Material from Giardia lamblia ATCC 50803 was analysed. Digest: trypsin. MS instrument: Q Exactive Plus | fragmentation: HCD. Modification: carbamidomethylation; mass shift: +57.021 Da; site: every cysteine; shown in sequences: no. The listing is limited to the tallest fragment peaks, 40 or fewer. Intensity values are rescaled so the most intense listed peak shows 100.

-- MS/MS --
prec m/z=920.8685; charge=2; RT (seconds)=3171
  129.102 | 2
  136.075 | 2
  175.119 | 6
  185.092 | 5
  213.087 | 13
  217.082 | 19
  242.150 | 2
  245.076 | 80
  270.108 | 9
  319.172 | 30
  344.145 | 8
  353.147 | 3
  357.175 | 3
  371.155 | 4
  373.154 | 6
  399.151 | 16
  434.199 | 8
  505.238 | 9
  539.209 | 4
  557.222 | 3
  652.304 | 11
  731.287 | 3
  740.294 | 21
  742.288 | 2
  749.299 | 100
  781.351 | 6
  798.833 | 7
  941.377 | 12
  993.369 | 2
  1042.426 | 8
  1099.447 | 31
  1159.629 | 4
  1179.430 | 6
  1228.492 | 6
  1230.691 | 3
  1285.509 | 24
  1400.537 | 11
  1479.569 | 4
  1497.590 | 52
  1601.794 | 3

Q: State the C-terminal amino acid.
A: R = arginine.

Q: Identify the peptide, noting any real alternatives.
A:
  DEVPDGEGTCEFADGSR - 99%

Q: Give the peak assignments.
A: y1+ 175.119; internal-PD-CO 185.092; internal-PD 213.087; a2+ 217.082; b2+ 245.076; internal-PDG 270.108; y3+ 319.172; b3+ 344.145; internal-PDGE 399.151; y4+ 434.199; y5+ 505.238; internal-PDGEGT 557.222; y6+ 652.304; y14-H2O++ 740.294; b7+ 742.288; y14++ 749.299; y7+ 781.351; y15++ 798.833; y8+ 941.377; y9+ 1042.426; y10+ 1099.447; y11+ 1228.492; y12+ 1285.509; y13+ 1400.537; y14-H2O+ 1479.569; y14+ 1497.590

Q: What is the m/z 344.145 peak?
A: m/z 344.145 is b3+: the first 3 residues (DEV), charge 1+.

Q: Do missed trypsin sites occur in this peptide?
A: None present.

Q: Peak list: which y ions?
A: y1, y3, y4, y5, y6, y7, y8, y9, y10, y11, y12, y13, y14 and y15.